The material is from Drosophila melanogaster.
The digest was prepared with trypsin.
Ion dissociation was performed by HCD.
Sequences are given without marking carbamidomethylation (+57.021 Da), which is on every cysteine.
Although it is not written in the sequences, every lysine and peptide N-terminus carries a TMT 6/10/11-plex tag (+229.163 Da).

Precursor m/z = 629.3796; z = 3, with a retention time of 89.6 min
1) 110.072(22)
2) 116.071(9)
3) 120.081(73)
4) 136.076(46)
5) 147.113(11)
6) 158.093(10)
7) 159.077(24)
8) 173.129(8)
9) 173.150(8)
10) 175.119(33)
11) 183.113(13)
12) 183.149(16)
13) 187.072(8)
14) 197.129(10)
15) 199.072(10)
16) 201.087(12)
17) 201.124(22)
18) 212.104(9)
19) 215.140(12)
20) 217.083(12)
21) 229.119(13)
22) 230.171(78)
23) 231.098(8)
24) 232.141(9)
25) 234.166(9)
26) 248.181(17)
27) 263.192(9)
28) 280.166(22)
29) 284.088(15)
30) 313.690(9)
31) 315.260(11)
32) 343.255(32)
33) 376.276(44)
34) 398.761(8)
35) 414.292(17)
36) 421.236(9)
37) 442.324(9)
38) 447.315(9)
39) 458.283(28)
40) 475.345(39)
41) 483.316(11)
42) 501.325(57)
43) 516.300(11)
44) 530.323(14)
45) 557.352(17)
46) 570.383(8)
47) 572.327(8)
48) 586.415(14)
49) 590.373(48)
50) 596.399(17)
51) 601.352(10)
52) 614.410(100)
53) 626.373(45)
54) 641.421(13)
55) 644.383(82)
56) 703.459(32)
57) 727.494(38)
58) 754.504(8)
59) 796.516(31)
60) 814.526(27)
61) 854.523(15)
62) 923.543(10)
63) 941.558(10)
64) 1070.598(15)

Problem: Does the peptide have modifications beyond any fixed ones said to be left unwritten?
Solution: Negative.

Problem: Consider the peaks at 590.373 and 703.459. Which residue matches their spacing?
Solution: For a gap of 113.086, the match is leucine or isoleucine (L/I), with residue mass 113.084.

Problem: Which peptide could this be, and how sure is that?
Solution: LDVSPISEIIDVK (0.99)

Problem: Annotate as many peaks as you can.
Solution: 376.276 y1; 475.345 y2; 590.373 y3; 703.459 y4; 343.255 b1; 458.283 b2; 557.352 b3; 644.383 b4; 854.523 b6; 941.558 b7; 1070.598 b8; 626.373 b4-H2O; 923.543 b7-H2O; 315.260 a1; 230.171 whole tag

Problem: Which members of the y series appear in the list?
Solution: y1, y2, y3 and y4.

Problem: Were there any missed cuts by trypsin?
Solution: It has none.

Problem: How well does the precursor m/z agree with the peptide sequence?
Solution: With a calculated m/z of 629.3799, the error comes to -0.4 ppm.

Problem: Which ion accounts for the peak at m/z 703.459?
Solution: The ion at m/z 703.459 is y4, corresponding to the last 4 residues (IDVK), charge 1+.